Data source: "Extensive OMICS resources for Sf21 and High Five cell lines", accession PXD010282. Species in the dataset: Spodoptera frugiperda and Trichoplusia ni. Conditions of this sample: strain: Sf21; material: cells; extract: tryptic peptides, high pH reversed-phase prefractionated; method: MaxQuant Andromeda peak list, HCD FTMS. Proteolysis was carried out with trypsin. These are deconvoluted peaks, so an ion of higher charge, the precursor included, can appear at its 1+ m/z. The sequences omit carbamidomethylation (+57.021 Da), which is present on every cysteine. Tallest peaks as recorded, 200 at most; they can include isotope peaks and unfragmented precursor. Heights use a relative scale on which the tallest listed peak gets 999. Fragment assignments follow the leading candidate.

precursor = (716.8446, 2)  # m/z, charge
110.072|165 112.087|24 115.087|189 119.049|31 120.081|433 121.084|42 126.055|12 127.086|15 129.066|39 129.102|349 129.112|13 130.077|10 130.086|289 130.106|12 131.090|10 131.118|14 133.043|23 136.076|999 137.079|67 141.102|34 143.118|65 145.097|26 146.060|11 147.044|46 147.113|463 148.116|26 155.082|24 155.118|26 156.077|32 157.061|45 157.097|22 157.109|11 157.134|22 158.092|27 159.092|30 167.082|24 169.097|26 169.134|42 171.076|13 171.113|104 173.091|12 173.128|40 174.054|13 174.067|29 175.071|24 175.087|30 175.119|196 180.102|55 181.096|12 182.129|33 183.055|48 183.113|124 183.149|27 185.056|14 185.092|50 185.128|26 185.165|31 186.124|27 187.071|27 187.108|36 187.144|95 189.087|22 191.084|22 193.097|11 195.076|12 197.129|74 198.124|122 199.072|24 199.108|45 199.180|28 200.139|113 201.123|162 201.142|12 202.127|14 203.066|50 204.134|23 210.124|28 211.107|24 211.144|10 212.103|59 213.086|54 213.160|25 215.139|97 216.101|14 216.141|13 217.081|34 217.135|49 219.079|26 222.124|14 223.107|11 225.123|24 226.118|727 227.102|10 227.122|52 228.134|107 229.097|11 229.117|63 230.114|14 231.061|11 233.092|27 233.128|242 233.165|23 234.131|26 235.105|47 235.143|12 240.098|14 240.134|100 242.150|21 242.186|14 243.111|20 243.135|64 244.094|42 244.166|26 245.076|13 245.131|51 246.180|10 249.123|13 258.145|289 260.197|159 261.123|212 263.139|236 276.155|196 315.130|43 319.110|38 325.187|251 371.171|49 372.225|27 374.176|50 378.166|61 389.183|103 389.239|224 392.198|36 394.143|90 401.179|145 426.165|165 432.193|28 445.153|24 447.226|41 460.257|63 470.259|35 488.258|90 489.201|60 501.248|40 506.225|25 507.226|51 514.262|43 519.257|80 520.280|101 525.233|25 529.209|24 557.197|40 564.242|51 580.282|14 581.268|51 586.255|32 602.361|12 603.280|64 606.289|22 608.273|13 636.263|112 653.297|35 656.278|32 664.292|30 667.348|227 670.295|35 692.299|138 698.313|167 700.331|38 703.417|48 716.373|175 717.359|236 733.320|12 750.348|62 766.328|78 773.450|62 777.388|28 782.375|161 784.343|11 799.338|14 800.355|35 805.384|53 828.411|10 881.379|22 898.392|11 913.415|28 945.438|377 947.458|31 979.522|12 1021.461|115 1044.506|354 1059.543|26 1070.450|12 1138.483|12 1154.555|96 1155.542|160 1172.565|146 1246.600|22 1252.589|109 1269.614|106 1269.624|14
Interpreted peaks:
m/z 136.076: Imm-Y
m/z 226.118: int. PQ
m/z 147.113: y(1)
m/z 120.081: Imm-F
m/z 945.438: y(7)
m/z 1044.506: y(8)
m/z 129.102: y(1)-H2O
m/z 130.086: y(1)-NH3
m/z 258.145: y(2)-H2O
m/z 325.187: int. PQV
m/z 233.128: a(2)
m/z 263.139: int. VY
m/z 667.348: y(5)
m/z 389.239: y(3)
m/z 261.123: b(2)
m/z 276.155: y(2)
m/z 426.165: int. YDF
m/z 782.375: y(6)
m/z 1155.542: y(9)-NH3
m/z 1172.565: y(9)
m/z 198.124: int. PQ-CO
m/z 200.139: int. QV-CO
m/z 1252.589: y(10)-NH3
m/z 228.134: int. QV
m/z 1269.614: y(10)
m/z 389.183: b(3)
m/z 520.280: y(4)
m/z 215.139: int. LE-CO
m/z 1154.555: y(9)-H2O
m/z 394.143: int. DFM
m/z 137.079: Imm-Y iso1
m/z 603.280: int. PQVYD
m/z 243.135: int. LE
m/z 750.348: int. PQVYDF
m/z 378.166: int. VYD
m/z 227.122: int. PQ iso1
m/z 507.226: int. DFML
m/z 245.131: int. ML
m/z 374.176: int. MLE
m/z 371.171: b(3)-H2O
m/z 217.135: int. ML-CO
m/z 121.084: Imm-F iso1
m/z 392.198: int. FML
m/z 913.415: b(7)
m/z 148.116: y(1) iso1
m/z 234.131: a(2) iso1
m/z 525.233: int. VYDF
m/z 506.225: int. QVYD
m/z 225.123: int. LE-H2O
m/z 243.111: b(2)-H2O
m/z 216.141: int. LE-CO iso1
m/z 235.143: int. VY-CO
m/z 201.142: int. QV-CO iso1
m/z 131.090: y(1)-NH3 iso1
Candidates, best first:
  YPQVYDFMLEK [very high]
Mods: none
Calculated mass: 1431.6744 Da
Cleavages seen: 10 of 10
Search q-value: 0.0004
Measured neutral mass: 1431.675 Da
Stretches of unproven order: none